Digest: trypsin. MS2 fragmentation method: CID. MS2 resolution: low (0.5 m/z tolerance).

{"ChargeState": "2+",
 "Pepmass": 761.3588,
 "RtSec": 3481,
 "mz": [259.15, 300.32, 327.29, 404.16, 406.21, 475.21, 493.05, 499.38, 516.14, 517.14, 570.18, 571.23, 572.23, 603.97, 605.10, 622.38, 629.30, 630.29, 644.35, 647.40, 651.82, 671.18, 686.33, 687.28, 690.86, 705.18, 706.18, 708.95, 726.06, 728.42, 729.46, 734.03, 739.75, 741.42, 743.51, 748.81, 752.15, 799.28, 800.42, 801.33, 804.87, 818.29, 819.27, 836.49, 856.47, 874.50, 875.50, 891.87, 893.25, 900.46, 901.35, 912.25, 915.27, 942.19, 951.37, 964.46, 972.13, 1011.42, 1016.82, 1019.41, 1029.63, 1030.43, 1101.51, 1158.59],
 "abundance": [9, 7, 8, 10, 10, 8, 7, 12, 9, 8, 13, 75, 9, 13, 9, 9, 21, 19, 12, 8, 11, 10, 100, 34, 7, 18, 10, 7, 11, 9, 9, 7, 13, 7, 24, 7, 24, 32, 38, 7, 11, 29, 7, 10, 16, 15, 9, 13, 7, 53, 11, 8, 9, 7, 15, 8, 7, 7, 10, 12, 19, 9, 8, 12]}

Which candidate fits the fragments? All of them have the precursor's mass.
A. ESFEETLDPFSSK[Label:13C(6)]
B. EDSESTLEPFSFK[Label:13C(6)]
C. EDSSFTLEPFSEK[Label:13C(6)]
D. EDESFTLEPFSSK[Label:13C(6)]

The answer is A. Ion matches (b and y): 11 for A, 1 for B, 1 for C and 4 for D.

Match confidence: 99%
Interpreted peaks:
* 327.29 = y3
* 571.23 = y5
* 686.33 = y6
* 799.28 = y7
* 900.46 = y8
* 1029.63 = y9
* 1158.59 = y10
* 493.05 = b4
* 836.49 = b7
* 951.37 = b8
* 1011.42 = y9-H2O
* 475.21 = b4-H2O
* 705.18 = b6-H2O
* 818.29 = b7-H2O
* 572.23 = y5 M+1
* 687.28 = y6 M+1
* 706.18 = b6-H2O M+1
* 819.27 = b7-H2O M+1
* 901.35 = y8 M+1